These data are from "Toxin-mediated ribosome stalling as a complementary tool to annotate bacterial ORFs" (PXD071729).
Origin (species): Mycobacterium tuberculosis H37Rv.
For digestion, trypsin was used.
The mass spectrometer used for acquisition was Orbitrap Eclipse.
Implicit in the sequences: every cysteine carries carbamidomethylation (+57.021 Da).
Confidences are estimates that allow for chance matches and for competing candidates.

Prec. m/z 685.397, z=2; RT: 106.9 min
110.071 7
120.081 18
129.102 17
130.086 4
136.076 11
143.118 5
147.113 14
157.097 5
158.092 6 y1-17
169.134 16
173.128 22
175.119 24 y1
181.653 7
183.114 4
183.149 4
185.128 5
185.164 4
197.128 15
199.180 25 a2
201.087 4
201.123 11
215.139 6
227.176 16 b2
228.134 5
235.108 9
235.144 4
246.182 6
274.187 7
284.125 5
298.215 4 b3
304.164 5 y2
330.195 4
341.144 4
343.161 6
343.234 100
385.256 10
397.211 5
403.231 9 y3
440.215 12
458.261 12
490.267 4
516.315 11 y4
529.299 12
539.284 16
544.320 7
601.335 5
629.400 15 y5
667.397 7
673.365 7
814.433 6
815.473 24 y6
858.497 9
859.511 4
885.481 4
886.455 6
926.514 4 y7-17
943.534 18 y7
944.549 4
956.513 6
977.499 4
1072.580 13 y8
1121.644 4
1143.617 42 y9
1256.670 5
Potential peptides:
1. LLAEQWLLVER	99%
Modifications: none
Formula: C64H104N16O17
Calculated mass: 1368.7765 Da
Matched intensity: 31%
Bond coverage: 9 of 10
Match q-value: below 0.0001
Order not fixed by the main ion series: none